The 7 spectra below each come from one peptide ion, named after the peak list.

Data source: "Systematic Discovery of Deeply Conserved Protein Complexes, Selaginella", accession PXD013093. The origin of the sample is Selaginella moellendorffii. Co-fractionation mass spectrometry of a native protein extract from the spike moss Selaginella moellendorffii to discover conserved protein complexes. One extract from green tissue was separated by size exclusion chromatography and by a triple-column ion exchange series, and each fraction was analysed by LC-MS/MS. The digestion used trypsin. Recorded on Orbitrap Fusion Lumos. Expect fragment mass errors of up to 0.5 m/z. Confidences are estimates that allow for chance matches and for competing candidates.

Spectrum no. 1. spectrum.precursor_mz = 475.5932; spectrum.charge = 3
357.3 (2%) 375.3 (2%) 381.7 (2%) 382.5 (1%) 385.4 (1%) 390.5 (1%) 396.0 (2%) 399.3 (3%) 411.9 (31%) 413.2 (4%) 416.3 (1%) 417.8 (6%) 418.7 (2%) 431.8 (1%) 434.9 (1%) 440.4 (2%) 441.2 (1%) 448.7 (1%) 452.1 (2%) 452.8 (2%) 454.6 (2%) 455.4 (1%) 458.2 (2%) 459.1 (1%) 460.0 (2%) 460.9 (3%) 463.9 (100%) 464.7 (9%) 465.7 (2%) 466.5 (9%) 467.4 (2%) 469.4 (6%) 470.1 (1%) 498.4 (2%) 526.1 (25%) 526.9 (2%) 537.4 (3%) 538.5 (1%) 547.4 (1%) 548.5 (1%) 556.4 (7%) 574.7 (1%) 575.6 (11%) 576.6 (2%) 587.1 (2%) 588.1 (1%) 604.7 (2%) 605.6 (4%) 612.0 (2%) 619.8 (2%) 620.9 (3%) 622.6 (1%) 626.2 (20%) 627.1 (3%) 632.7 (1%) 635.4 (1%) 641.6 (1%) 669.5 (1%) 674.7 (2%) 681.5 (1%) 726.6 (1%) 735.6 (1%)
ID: SSTVFLPHGPGAVR (0.99)
Chemical formula: C64H101N19O18 | Mass error: +0.4 ppm | Share of listed intensity explained: 53% | Bonds covered: 5 of 13 | Stretches of unproven order: S1-T3, F5-L6, P7-H8, P10-R14
Ions assigned:
m/z 375.3: b4
m/z 396.0: y8++
m/z 463.9: b9++
m/z 526.1: y10++
m/z 556.4: y6
m/z 575.6: y11++
m/z 626.2: y12++ or b13++

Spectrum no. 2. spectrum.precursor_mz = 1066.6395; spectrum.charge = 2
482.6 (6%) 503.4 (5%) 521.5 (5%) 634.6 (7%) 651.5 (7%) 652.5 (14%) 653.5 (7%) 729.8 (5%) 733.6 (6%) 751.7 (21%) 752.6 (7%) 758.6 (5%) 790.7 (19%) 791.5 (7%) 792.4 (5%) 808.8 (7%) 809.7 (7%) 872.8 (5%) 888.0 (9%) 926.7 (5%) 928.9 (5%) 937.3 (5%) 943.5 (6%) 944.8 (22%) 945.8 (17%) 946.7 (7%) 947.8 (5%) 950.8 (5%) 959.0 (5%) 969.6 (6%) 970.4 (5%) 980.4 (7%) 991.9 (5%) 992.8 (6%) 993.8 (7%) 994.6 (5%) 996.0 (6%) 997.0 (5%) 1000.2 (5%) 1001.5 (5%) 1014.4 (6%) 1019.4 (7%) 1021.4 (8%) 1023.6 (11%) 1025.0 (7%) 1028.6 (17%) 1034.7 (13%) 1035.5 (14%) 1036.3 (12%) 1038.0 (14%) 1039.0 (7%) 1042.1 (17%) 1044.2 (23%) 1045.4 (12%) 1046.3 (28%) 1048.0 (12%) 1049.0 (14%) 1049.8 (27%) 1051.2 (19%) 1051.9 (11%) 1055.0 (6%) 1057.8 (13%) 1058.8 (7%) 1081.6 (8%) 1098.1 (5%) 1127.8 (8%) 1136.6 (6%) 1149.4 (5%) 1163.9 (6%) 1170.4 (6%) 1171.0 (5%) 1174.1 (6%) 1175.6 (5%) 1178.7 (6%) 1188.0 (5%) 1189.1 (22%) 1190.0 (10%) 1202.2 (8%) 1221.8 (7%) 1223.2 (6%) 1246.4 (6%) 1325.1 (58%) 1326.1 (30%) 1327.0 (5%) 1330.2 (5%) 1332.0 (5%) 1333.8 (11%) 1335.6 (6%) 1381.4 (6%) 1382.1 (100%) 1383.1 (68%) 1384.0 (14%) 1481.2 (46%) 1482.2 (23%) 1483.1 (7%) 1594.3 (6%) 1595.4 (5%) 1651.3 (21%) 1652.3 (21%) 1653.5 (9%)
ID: TPLAVGIVGPGLIGGTLLDQLK (0.99)
Chemical formula: C98H170N24O28 | Mass error: +1.3 ppm | Share of listed intensity explained: 47% | Bonds covered: 8 of 21 | Stretches of unproven order: T1-V5, P10-I13, G14-T16, D19-K22
Ions assigned:
m/z 482.6: b5
m/z 503.4: y4
m/z 521.5: b6-H2O
m/z 634.6: b7-H2O
m/z 652.5: b7
m/z 653.5: b7 isotope
m/z 729.8: y6
m/z 733.6: b8-H2O
m/z 751.7: b8
m/z 752.6: b8 isotope
m/z 790.7: b9-H2O
m/z 791.5: b9-H2O isotope
m/z 808.8: b9
m/z 888.0: y8 or b10-H2O
m/z 944.8: y9
m/z 1189.1: b13
m/z 1190.0: b13 isotope
m/z 1325.1: y13
m/z 1326.1: y13 isotope
m/z 1382.1: y14
m/z 1383.1: y14 isotope
m/z 1481.2: y15
m/z 1482.2: y15 isotope
m/z 1594.3: y16
m/z 1595.4: y16 isotope
m/z 1651.3: y17
m/z 1652.3: y17 isotope

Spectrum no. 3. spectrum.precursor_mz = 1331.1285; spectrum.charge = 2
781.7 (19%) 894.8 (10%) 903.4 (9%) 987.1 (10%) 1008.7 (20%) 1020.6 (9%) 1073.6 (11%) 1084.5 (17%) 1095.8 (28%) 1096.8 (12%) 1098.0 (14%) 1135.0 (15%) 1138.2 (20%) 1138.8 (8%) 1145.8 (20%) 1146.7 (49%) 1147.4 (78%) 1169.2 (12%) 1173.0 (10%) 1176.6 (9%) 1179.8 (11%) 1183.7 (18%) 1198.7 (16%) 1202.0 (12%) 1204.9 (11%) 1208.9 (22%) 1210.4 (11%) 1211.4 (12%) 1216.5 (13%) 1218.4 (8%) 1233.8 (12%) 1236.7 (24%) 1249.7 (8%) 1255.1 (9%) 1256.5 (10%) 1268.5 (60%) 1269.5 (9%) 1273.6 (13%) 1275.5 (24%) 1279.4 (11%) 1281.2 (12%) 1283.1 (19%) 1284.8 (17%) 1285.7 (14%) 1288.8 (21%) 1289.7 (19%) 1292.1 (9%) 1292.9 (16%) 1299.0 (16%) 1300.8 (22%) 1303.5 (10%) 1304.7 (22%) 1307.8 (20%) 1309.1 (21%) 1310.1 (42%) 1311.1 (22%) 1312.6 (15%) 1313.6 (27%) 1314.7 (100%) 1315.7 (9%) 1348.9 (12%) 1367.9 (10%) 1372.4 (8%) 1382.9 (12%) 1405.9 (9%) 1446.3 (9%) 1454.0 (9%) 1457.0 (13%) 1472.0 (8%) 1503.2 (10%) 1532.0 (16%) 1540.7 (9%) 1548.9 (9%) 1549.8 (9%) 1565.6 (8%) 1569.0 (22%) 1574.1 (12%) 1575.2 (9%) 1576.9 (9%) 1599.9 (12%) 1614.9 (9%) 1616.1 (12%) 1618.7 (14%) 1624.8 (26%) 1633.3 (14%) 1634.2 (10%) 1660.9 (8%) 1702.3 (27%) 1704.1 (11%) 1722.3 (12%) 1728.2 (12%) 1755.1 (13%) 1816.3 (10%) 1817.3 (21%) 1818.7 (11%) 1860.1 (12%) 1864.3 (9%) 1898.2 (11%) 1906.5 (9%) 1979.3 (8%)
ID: QLQPSEYNSGTFTLSNLGMFGVDR (0.99)
Chemical formula: C116H177N31O39S | Mass error: -4.4 ppm | Share of listed intensity explained: 18% | Bonds covered: 11 of 23 | Stretches of unproven order: Q1-Q3, P4-E6, N8-S9, G10-T11, G18-R24
Ions assigned:
m/z 781.7: y7
m/z 894.8: y8
m/z 1008.7: y9
m/z 1095.8: y10
m/z 1096.8: y10 isotope
m/z 1146.7: y21++
m/z 1208.9: y11
m/z 1292.9: y12-NH3
m/z 1310.1: y12
m/z 1311.1: y12 isotope
m/z 1454.0: b13
m/z 1457.0: y13
m/z 1614.9: y15
m/z 1816.3: y17
m/z 1979.3: y18

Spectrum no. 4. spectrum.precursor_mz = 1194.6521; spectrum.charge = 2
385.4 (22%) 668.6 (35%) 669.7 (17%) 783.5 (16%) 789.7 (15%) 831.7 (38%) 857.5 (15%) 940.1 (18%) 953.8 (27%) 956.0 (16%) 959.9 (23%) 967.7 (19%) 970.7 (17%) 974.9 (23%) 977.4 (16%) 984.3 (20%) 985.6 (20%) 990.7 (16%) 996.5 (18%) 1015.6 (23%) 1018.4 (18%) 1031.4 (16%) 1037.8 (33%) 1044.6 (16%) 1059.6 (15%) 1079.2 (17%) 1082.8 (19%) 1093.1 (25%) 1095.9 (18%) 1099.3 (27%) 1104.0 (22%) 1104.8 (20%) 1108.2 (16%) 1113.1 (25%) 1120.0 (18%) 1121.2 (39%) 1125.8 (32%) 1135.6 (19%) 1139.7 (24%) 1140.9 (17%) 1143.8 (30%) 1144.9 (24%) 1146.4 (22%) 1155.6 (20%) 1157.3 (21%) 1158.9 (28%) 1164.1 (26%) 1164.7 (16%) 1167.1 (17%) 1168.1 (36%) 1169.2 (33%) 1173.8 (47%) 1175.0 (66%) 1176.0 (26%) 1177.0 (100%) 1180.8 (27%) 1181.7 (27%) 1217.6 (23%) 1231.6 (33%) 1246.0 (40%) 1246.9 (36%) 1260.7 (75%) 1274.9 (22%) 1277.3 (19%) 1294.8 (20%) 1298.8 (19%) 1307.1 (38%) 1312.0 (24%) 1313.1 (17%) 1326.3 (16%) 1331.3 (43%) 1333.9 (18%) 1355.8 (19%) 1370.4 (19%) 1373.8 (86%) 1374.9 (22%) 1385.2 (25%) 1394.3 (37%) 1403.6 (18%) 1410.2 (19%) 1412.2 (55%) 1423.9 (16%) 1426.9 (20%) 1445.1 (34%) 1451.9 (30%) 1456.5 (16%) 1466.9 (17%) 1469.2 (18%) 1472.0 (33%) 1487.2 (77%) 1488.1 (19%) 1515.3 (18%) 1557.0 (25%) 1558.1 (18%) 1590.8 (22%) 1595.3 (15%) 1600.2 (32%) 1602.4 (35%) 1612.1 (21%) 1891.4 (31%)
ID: IGIFDGGEILQASQQYGLLPIR (0.90)
Chemical formula: C109H174N28O32 | Mass error: +2.0 ppm | Share of listed intensity explained: 27% | Bonds covered: 10 of 21 | Stretches of unproven order: I1-E8, S13-Q14, G17-L18, P20-R22
Ions assigned:
m/z 385.4: y3
m/z 668.6: y6
m/z 669.7: y6 isotope
m/z 789.7: b8
m/z 831.7: y7
m/z 959.9: y8
m/z 1015.6: b10
m/z 1125.8: b11-H2O
m/z 1143.8: b11
m/z 1144.9: b11 isotope
m/z 1175.0: y10
m/z 1176.0: y10 isotope
m/z 1246.0: y11
m/z 1246.9: y11 isotope
m/z 1373.8: y12
m/z 1374.9: y12 isotope
m/z 1469.2: y13-H2O
m/z 1487.2: y13
m/z 1488.1: y13 isotope
m/z 1600.2: y14
m/z 1891.4: b18

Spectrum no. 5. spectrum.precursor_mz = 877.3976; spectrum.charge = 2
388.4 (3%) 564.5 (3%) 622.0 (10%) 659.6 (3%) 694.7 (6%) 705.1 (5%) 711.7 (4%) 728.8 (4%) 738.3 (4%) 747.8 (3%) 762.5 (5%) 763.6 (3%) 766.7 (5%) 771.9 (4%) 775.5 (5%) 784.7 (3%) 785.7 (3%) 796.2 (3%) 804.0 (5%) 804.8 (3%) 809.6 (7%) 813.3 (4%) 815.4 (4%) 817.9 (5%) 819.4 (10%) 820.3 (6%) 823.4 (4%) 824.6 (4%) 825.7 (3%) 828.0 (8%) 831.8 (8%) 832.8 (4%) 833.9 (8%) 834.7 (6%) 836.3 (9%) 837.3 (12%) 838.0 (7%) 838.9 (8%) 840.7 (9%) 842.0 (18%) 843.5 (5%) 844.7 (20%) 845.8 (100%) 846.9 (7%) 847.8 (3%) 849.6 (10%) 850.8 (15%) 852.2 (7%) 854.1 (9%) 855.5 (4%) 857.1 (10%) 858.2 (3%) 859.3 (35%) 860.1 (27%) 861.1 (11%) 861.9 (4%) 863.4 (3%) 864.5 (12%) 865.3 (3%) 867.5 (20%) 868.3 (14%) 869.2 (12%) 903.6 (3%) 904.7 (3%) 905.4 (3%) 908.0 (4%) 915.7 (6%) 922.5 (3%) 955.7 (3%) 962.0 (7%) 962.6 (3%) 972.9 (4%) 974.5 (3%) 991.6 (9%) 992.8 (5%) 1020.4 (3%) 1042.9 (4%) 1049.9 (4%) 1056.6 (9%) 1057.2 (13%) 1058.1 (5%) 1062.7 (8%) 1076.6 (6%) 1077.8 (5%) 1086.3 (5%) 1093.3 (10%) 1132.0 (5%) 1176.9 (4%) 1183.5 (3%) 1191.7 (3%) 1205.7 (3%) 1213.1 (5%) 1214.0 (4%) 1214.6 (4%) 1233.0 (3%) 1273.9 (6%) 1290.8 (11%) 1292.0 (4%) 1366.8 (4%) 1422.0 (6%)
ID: M[Oxidation]NAMNNASENASDLKK (0.85)
Chemical formula: C68H116N22O28S2 | Mass error: +2.0 ppm | Share of listed intensity explained: 8% | Bonds covered: 7 of 15 | Stretches of unproven order: M1-M4, A11-D13, L14-K16
Ions assigned:
m/z 388.4: y3
m/z 775.5: y7
m/z 904.7: y8
m/z 991.6: y9
m/z 992.8: y9 isotope
m/z 1062.7: y10
m/z 1093.3: b10
m/z 1290.8: y12
m/z 1292.0: y12 isotope

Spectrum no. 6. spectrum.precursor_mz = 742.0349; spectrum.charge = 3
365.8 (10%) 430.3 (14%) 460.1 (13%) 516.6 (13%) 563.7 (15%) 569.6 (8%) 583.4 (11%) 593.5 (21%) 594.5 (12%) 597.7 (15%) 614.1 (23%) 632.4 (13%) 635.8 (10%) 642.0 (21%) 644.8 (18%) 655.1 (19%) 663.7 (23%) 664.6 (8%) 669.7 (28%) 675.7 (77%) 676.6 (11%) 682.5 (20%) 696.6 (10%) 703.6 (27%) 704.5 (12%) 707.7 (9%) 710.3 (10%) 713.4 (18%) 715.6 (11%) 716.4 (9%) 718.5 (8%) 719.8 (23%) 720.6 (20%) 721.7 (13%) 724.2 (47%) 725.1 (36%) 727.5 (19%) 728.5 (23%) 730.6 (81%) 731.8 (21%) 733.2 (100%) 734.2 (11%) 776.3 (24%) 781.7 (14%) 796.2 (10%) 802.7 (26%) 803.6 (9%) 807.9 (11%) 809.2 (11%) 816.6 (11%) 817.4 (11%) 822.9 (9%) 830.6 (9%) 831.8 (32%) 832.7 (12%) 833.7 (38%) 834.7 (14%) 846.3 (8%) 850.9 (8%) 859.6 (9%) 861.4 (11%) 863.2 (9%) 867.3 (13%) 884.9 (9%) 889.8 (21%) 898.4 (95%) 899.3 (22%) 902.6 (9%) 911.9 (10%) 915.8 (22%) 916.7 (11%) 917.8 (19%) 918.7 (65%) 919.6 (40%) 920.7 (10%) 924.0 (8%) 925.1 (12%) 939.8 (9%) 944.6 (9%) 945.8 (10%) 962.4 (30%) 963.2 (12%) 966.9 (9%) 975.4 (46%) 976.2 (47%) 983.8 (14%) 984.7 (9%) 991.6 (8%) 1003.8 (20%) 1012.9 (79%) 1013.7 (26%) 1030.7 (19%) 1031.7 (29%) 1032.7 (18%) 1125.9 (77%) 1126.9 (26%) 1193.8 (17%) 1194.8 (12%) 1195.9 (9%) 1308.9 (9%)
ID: SITKEDLENYISTHYTGPR (0.99)
Chemical formula: C97H150N26O34 | Mass error: +0.9 ppm | Share of listed intensity explained: 36% | Bonds covered: 12 of 18 | Stretches of unproven order: S1-I2, K4-E5, Y15-R19
Ions assigned:
m/z 430.3: y4 or b4
m/z 593.5: y5
m/z 597.7: b10++
m/z 655.1: y11++
m/z 675.7: y17+++
m/z 719.8: y12++
m/z 730.6: y6
m/z 776.3: y13++
m/z 816.6: b14++
m/z 831.8: y7
m/z 832.7: y7 isotope
m/z 833.7: y14++
m/z 898.4: y15++ or b15++
m/z 918.7: y8
m/z 919.6: y8 isotope
m/z 962.4: y16++
m/z 1012.9: y17++
m/z 1030.7: b9
m/z 1031.7: y9
m/z 1032.7: y9 isotope
m/z 1193.8: b10
m/z 1308.9: y11

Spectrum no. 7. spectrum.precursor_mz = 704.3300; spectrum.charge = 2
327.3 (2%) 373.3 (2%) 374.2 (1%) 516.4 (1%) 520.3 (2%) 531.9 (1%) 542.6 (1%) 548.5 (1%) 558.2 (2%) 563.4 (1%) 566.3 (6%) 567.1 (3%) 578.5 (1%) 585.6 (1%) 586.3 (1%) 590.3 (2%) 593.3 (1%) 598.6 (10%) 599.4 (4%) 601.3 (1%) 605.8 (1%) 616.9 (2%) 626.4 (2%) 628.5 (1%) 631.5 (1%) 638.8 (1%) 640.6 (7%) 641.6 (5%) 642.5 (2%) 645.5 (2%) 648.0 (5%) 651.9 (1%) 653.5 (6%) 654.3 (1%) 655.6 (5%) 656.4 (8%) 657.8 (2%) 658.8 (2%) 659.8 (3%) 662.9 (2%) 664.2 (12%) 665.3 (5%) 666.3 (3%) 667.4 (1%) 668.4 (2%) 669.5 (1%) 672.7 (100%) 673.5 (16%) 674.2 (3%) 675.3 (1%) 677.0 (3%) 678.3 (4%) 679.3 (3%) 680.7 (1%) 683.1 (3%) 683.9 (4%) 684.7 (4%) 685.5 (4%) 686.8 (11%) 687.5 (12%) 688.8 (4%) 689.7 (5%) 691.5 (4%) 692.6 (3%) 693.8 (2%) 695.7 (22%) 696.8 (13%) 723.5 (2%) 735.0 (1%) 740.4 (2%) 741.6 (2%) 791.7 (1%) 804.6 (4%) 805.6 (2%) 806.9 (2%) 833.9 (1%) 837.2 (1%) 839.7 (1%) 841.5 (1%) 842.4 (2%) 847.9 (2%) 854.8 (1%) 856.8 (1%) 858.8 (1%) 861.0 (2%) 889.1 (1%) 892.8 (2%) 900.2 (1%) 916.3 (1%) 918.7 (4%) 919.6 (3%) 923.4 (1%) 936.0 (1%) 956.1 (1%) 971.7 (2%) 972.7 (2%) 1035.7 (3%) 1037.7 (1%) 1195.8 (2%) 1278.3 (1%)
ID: LVNYNHM[Oxidation]M[Oxidation]PTR (0.90)
Chemical formula: C59H94N18O18S2 | Mass error: +1.4 ppm | Share of listed intensity explained: 3% | Bonds covered: 2 of 10 | Stretches of unproven order: L1-V2, Y4-R11
Ions assigned:
m/z 327.3: b3
m/z 598.6: y9++